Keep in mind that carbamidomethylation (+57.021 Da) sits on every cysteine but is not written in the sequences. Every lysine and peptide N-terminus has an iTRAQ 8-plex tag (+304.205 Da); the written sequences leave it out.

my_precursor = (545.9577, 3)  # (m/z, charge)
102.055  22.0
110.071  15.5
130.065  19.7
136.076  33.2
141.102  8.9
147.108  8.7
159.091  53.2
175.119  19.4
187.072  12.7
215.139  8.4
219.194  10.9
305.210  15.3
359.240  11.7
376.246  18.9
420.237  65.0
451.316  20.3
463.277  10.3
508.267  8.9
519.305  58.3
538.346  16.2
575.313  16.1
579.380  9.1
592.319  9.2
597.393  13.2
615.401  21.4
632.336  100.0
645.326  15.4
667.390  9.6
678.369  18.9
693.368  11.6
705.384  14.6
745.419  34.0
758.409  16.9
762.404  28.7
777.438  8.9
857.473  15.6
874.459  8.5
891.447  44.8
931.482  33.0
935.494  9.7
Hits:
1) DVWGELGSEALR | 99%
PTMs: only the fixed ones
Formula: C65[13C]7H114N19[15N]O23
Calculated mass: 1634.8571 Da
Bond coverage: 9 of 11
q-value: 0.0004
Species: Phaeodactylum tricornutum
Residues the ladder does not order: S8-E9, A10-L11
Explained peaks: E immonium 102.06; W immonium 159.09; y1 175.12; GE internal 187.07; cleaved tag 305.21; y3 359.24; b1 420.24; b2 519.31; y5 575.31; y6 632.34; b3 705.38; y7 745.42; b4 762.40; y8 874.46; b5 891.45; y9 931.48

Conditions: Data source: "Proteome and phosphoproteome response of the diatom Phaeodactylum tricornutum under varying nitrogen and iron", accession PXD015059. Sample: Phaeodactylum tricornutum. Sample details: material: cells. Proteins were proteolysed with trypsin. Instrument used: LTQ Orbitrap Velos.